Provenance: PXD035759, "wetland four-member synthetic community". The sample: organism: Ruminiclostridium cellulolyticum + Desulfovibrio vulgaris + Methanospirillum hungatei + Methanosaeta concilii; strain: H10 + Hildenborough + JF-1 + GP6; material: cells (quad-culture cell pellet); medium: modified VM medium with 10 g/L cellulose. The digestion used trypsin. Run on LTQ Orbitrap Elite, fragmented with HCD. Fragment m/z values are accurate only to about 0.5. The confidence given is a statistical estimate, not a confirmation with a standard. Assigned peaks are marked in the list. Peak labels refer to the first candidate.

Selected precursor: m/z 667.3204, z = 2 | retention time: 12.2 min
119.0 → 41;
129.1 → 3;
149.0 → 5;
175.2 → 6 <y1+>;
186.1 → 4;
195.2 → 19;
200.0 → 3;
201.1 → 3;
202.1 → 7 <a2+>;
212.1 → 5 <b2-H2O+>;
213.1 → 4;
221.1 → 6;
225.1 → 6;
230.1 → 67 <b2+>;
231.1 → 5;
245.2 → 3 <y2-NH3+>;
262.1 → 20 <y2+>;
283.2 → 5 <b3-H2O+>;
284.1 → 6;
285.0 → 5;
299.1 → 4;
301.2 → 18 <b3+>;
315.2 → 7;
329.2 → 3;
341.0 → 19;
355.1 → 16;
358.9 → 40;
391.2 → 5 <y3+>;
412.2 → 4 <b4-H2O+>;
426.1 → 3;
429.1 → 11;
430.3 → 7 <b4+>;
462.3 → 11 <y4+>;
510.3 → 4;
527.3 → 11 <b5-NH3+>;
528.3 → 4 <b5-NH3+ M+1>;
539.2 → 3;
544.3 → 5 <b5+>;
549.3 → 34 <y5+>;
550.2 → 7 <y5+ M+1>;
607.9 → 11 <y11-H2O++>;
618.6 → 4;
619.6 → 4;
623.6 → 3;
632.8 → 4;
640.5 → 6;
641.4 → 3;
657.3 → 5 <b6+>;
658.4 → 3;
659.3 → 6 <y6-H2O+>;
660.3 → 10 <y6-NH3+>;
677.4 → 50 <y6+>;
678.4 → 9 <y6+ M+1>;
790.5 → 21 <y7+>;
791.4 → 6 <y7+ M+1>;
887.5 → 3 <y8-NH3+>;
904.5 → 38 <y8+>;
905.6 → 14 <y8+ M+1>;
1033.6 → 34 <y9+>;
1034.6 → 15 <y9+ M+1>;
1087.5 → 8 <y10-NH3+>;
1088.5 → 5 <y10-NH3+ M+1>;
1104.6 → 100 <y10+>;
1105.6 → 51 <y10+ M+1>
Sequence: TQAENLQSAESR [0.99]
Elemental formula: C52H88N18O23
Monoisotopic mass: 1332.6270 Da
Explained intensity: 71%
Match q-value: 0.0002
Source protein: Flagellin (DVU_2444, Q729A8)
Residues: 243-254
Organism: Nitratidesulfovibrio vulgaris
Precursor neutral mass: 1332.626 Da
Residues the ladder does not order: T1-Q2